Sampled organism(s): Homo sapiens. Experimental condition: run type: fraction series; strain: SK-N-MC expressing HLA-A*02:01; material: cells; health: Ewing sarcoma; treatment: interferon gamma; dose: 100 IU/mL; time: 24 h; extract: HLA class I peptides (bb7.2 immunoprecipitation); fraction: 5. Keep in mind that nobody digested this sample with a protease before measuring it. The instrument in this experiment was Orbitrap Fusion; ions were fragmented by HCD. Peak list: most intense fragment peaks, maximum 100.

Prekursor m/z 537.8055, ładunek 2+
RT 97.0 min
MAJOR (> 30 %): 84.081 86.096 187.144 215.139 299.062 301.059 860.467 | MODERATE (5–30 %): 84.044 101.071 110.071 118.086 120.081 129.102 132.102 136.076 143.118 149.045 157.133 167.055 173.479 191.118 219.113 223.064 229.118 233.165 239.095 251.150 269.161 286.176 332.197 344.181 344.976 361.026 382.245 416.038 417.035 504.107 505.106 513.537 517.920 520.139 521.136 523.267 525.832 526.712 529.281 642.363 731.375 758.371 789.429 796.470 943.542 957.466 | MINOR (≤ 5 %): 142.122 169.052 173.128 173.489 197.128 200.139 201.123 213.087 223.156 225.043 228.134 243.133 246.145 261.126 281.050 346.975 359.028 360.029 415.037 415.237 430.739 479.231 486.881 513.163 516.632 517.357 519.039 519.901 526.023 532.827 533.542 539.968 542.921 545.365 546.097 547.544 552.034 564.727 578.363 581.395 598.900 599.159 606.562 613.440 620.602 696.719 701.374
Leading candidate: TLAFLM[Oxidation]IHL (0.99)
Modified residues: oxidation on M6 | Calculated mass: 1073.5943 Da | Mass error: +2.0 ppm | Matched intensity: 47% | Backbone bonds with an ion: 7 of 8 | From protein: Rac GTPase-activating protein 1 (RACGAP1, Q9H0H5) | Position in protein: 472-480 | Precursor neutral mass: 1073.596 Da
Peak annotations:
86.096 → imm(L/I)
110.071 → imm(H)
120.081 → imm(F)
132.102 → y1
187.144 → a2
191.118 → int. AF-CO
197.128 → b2-H2O
215.139 → b2
219.113 → int. AF
251.150 → y2-H2O
261.126 → int. LM[Oxidation]
269.161 → y2
286.176 → b3
332.197 → int. LAF
382.245 → y3
415.237 → b4-H2O
430.739 → y7²⁺
479.231 → int. AFLM[Oxidation]
529.281 → y4
578.363 → y5-CH4SO
642.363 → y5
789.429 → y6
796.470 → y7-CH4SO
860.467 → y7